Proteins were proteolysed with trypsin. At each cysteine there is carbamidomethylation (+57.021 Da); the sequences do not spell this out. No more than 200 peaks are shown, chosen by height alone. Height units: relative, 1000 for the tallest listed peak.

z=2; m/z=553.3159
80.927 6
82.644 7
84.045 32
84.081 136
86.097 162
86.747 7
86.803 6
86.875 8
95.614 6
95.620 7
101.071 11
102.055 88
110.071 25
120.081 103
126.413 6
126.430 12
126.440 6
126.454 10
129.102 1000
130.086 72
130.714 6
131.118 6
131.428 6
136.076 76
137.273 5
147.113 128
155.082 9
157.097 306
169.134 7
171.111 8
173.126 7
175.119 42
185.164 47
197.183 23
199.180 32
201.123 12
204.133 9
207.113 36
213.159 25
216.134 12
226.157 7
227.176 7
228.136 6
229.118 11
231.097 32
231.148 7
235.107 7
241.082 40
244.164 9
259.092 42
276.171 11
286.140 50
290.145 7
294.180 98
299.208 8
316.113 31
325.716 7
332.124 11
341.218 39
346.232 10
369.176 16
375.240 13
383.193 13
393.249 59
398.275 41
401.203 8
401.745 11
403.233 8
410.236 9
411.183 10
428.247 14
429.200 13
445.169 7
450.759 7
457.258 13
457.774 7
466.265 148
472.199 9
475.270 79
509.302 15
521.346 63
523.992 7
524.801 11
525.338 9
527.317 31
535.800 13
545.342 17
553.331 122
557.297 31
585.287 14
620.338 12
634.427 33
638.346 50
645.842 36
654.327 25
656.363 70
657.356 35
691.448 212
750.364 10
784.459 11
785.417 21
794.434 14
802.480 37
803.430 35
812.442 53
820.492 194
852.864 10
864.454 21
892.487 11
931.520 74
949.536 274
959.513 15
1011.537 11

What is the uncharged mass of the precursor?
1104.617 Da, i.e. (m/z − 1.00728) × 2.

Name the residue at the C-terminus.
The residue is lysine (K).

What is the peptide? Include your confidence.
GVEEGLKVFK [secure, 99%]

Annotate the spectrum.
| m/z | ion |
|---|---|
| 84.05 | imm E-H2O |
| 84.08 | imm K-NH3 |
| 86.10 | imm L/I |
| 102.06 | imm E |
| 120.08 | imm F |
| 129.10 | a2+ |
| 130.09 | y1-NH3+ |
| 147.11 | y1+ |
| 157.10 | b2+ |
| 171.11 | int. GL |
| 201.12 | int. VE-CO |
| 229.12 | int. VE |
| 231.10 | int. EE-CO |
| 241.08 | int. EE-H2O |
| 259.09 | int. EE |
| 276.17 | y2-H2O+ |
| 286.14 | b3+ |
| 294.18 | y2+ |
| 299.21 | int. GLK |
| 316.11 | int. EEG |
| 346.23 | y6++ |
| 375.24 | y3-H2O+ |
| 393.25 | y3+ |
| 398.28 | int. GLKV |
| 401.75 | y7-H2O++ |
| 428.25 | int. EGLK |
| 429.20 | int. EEGL |
| 466.27 | y8-H2O++ |
| 472.20 | b5+ |
| 475.27 | y8++ |
| 521.35 | y4+ |
| 524.80 | y9++ |
| 585.29 | b6+ |
| 634.43 | y5+ |
| 691.45 | y6+ |
| 784.46 | a8+ |
| 794.43 | b8-H2O+ |
| 802.48 | y7-H2O+ |
| 812.44 | b8+ |
| 820.49 | y7+ |
| 931.52 | y8-H2O+ |
| 949.54 | y8+ |
| 959.51 | b9+ |

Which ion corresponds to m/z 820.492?
The peak at m/z 820.492 is y7+: the last 7 residues (EGLKVFK), charge 1+.

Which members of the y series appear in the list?
y1, y2, y3, y4, y5, y6, y7, y8 and y9.

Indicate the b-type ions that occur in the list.
b2, b3, b5, b6, b8 and b9.